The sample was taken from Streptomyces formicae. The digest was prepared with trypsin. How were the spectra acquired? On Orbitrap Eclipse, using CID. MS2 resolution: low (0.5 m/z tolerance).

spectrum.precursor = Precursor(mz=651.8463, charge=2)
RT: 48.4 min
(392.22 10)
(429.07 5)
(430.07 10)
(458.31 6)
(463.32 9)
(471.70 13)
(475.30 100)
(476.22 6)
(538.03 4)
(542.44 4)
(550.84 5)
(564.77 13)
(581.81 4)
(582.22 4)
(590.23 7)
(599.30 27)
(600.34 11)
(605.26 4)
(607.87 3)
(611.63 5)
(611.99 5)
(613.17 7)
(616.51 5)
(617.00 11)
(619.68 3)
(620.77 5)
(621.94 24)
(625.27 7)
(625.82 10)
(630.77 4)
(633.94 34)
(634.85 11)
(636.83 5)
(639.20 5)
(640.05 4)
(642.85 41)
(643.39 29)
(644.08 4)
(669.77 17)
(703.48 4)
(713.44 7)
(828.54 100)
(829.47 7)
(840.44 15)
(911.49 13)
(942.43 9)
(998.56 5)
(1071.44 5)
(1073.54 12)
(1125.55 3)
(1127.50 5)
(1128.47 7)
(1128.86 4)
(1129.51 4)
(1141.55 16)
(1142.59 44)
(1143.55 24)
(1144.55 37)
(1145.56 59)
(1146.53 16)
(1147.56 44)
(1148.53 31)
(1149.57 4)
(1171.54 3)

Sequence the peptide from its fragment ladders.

Precursor neutral mass is 1301.678 Da (m/z 651.8463, charge state 2+).

y series, reading in from the C-terminus, initial value water plus a proton (19.018):
y(n) 475.30: +456.28 = an unassigned stretch
y(n) 590.23: +114.93 = D
y(n) 703.48: +113.25 = L/I
y(n) 840.44: +136.96 = H
y(n) 911.49: +71.05 = A
MH+ - last y ion: 391.20 = S with the terminal +304.21

In the b series, reading runs from the N-terminus and begins at a proton (1.007):
b1 392.22: +391.21 = S with the terminal +304.21
b2 463.32: +71.10 = A
b3 600.34: +137.02 = H
b4 713.44: +113.10 = L/I
b5 828.54: +115.10 = D
b6 942.43: +113.89 = N
b7 1128.47: +186.04 = W
Last b -> MH+ - H2O (whole peptide): 156.20 = R

Record: peptide [TMTpro]-SAHLDNWR, matched; mass 1301.680 Da, calculated. Telling L from I takes more than these masses.

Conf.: confident, 99%
Fragment assignments: {"828.54": "b5", "475.30": "y3", "642.85": "p-H2O++", "840.44": "y6", "911.49": "y7", "600.34": "b3", "392.22": "b1", "463.32": "b2", "942.43": "b6", "1128.47": "b7", "713.44": "b4", "829.47": "b5 isotope", "590.23": "y4", "458.31": "y3-NH3", "476.22": "y3 isotope", "703.48": "y5"}